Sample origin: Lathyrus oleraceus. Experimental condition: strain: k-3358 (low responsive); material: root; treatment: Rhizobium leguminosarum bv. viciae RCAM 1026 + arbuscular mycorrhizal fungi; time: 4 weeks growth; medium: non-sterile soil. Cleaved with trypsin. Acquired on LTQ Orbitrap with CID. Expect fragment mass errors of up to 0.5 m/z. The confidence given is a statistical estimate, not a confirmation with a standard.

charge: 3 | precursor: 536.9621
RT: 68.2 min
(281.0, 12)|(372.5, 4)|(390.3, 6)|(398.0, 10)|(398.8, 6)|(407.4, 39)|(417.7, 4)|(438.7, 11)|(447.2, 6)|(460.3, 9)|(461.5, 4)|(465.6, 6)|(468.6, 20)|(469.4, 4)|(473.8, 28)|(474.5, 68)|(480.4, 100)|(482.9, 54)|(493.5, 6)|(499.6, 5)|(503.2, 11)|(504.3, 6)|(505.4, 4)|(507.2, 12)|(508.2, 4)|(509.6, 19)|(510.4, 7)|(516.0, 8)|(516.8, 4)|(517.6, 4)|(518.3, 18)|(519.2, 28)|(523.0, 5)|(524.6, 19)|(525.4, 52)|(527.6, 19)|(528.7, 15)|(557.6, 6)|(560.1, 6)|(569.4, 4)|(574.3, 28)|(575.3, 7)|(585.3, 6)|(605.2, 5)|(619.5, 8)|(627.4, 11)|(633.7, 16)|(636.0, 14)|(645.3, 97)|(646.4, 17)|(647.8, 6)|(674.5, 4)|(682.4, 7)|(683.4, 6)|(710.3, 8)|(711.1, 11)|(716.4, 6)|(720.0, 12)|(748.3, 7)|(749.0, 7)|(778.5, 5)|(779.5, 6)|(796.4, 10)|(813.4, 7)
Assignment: IGPATNKNPAATTQPK (0.99)
PTMs: none
Molecular formula: C69H117N21O23
From protein: Polyadenylate-binding protein rbp45 (KIW84_014910, A0A9D5BPB5)
Species: Pisum sativum
Order taken from the database: I1-G2, P3-A4, N6-K7, Q14-K16
Annotation: y5 at 574.3 | y6 at 645.3 | y7 at 716.4 | y8 at 813.4 | y8 2+ at 407.4 | y11 2+ at 585.3 | y12 2+ at 636.0 | y14 2+ at 720.0 | y14 3+ at 480.4 | b7 at 682.4 | b8 at 796.4 | b10 2+ at 482.9 | b11 2+ at 518.3 | b13 2+ at 619.5 | b10-H2O 2+ at 473.8 | y5 isotope at 575.3 | y6 isotope at 646.4